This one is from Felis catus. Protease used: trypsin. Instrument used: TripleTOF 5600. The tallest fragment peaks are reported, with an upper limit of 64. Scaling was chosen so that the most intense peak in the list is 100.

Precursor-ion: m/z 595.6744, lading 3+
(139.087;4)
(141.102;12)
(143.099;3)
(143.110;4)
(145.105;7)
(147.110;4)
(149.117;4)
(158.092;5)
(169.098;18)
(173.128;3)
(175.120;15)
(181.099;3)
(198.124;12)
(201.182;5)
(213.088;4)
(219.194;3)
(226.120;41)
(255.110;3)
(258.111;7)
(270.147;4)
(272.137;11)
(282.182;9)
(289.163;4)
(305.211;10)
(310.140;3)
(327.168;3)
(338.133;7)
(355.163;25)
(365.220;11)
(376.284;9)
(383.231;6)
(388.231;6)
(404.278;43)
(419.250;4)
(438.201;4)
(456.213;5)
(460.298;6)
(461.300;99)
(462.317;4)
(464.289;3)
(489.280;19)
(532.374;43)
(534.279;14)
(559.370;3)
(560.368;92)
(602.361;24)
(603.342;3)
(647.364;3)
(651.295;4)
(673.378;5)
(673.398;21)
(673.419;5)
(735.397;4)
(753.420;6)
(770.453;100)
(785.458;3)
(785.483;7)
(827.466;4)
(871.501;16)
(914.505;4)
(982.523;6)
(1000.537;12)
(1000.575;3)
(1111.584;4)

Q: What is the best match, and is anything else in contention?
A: [iTRAQ8plex]-VGVPQETPALTVNR
P(correct): 99%

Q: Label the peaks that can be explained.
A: y1 (175.120); y2 (289.163); y3 (388.231); y4 (489.280); y5 (602.361); y6 (673.398); y7 (770.453); y8 (871.501); y9 (1000.537); b1 (404.278); b2 (461.300); b3 (560.368); b5 (785.483); y1-NH3 (158.092); y2-NH3 (272.137); y7-NH3 (753.420); y9-H2O (982.523); y10-NH3 (1111.584); a1 (376.284); a3 (532.374); int. PA-CO (141.102); int. PA (169.098); int. PQ-CO (198.124); int. PQ (226.120); int. QE (258.111); int. TPA (270.147); int. PAL (282.182); int. PQE (355.163); int. TPAL (383.231); whole tag (305.211)

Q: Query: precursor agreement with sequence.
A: Theoretical m/z = 595.6772, thus error = -4.8 ppm.

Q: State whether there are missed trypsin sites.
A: Zero.

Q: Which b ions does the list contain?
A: b1, b2, b3 and b5.

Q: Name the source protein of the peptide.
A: Acetyl-CoA acyltransferase 2 (ACAA2, A0ABI7Y556), residues 77 to 90.